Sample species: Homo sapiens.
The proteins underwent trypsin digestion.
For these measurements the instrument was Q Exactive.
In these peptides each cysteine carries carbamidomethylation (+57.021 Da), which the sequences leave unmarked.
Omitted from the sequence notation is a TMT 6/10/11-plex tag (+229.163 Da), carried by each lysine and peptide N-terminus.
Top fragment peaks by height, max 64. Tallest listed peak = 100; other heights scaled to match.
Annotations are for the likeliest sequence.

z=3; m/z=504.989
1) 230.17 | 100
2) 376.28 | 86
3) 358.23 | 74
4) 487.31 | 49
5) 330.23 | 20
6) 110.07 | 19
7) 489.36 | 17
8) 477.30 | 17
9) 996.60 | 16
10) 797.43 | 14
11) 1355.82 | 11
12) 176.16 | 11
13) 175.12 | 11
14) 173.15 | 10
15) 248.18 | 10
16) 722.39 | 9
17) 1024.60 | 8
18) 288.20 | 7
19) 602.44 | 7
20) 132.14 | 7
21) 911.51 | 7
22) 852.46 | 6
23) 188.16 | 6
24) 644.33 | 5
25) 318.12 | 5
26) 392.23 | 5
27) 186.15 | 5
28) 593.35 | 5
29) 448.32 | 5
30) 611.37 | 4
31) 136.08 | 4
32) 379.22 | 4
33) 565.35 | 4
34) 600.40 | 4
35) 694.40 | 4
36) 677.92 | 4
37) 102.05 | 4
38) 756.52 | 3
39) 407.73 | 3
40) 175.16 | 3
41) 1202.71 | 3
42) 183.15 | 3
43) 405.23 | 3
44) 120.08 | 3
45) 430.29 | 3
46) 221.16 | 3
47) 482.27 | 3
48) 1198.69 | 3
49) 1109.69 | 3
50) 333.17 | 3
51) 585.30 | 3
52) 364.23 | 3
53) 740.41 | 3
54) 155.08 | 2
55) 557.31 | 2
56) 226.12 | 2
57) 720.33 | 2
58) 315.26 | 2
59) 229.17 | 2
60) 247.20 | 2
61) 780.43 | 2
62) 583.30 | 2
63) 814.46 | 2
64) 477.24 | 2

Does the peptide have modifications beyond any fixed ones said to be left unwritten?
No reportable modification.

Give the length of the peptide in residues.
Its length is 9 residues.

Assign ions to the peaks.
102.05,immonium E
230.17,tag ion
315.26,a1
376.28,y1
379.22,b4++
407.73,b5++
489.36,y2
600.40,a3
602.44,y3
611.37,b3-NH3
740.41,b4-NH3
756.52,y5
797.43,b5-NH3
814.46,b5
911.51,b6
996.60,a7
1024.60,b7

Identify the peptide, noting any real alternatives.
LREEGPIIK - 0.98

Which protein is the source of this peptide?
Rho guanine nucleotide exchange factor 11 (ARHGEF11, O15085), residues 799 to 807.